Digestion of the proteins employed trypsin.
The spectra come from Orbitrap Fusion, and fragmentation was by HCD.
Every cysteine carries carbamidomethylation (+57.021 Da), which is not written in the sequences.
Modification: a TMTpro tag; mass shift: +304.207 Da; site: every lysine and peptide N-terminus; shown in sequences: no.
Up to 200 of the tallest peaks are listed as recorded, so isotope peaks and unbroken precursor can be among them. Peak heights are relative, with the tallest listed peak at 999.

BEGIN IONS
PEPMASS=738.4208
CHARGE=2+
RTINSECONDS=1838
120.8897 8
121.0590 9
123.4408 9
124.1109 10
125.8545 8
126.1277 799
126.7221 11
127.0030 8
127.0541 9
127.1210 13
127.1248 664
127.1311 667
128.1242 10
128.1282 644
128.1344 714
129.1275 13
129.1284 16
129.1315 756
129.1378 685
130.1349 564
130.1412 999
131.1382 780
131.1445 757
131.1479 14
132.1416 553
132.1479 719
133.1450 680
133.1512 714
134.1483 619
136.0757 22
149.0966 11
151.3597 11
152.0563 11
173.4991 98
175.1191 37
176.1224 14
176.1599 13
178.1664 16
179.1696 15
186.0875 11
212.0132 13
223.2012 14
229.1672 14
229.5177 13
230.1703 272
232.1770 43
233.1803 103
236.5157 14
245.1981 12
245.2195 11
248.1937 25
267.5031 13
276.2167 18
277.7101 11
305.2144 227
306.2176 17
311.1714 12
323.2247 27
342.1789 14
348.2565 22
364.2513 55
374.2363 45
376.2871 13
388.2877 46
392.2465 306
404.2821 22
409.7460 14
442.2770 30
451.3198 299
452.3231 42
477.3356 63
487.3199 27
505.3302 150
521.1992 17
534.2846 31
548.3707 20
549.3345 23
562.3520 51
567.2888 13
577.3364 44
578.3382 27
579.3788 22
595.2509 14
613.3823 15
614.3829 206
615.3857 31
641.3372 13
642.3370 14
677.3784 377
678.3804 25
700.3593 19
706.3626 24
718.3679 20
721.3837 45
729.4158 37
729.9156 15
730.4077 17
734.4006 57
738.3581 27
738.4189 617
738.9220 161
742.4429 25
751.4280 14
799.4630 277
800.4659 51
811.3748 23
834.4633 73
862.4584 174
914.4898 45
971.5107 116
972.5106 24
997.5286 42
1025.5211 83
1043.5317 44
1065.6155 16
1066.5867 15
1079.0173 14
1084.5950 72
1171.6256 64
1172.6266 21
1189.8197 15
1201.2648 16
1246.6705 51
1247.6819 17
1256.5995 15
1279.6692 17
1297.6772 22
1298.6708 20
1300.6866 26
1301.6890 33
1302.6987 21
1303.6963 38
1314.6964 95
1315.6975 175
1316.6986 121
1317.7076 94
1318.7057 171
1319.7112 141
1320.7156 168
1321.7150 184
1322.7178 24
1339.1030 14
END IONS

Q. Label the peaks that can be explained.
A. 451.3198 y1 +K, 614.3829 y2 +Y, 742.4429 y3 +Q, 799.4630 y4 +G, 914.4898 y5 +D, 971.5107 y6 +G, 1084.5950 y7 +I, 392.2465 b1 +S, 505.3302 b2 +I, 562.3520 b3 +G, 677.3784 b4 +D, 734.4006 b5 +G, 862.4584 b6 +Q, 1025.5211 b7 +Y, 1066.5867 y7-H2O, 534.2846 y7-NH3 2+, 487.3199 b2-H2O, 364.2513 a1, 477.3356 a2, 834.4633 a6, 997.5286 a7, 729.4158 p-H2O 2+, 738.4189 p 2+, 186.0875 int. GQ, 136.0757 imm(Y), 305.2144 cleaved tag, 126.1277 reporter ion, 127.1210 reporter ion, 127.1248 reporter ion, 127.1311 reporter ion, 128.1242 reporter ion, 128.1282 reporter ion, 128.1344 reporter ion, 129.1275 reporter ion, 129.1284 reporter ion, 129.1315 reporter ion, 129.1378 reporter ion, 130.1349 reporter ion, 130.1412 reporter ion, 131.1382 reporter ion, 131.1445 reporter ion, 131.1479 reporter ion, 132.1416 reporter ion, 132.1479 reporter ion, 133.1450 reporter ion, 133.1512 reporter ion, 134.1483 reporter ion, 306.2176 cleaved tag isotope, 452.3231 y1 isotope, 615.3857 y2 isotope, 678.3804 b4 isotope, 729.9156 p-H2O 2+ isotope, 738.9220 p 2+ isotope, 800.4659 y4 isotope, 972.5106 y6 isotope

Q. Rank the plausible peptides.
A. SIGDGQYK - almost certain